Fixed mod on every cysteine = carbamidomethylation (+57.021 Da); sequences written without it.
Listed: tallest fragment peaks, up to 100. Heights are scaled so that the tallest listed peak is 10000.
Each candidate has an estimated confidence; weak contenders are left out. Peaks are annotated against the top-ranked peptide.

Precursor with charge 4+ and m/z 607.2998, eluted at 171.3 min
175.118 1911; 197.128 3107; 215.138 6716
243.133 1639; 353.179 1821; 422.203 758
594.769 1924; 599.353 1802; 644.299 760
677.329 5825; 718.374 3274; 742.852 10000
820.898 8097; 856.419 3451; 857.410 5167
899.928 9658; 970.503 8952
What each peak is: y1 175.118; y11++ 677.329; y12++ 742.852; y14++ 820.898; y15++ 856.419; y16++ 899.928; b2 243.133; b3-H2O 353.179; a2 215.138
Proposed peptide: EIQSAVSAGVMGMDKFSEEVRR
Conf.: 90%
Calculated monoisotopic mass: 2425.1730 Da | Matched intensity: 66% | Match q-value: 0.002 | Species: Pseudomonas putida

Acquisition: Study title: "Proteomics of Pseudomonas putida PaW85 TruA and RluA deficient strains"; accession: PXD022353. Species of origin: Pseudomonas putida KT2440. The sample: strain: PaW85 (KT2440 isogenic); material: whole cells; genotype: rluA deletion; medium: M9 glucose + casamino acids; time: mid-log phase. Digestion was done with trypsin. MS used: LTQ Orbitrap XL.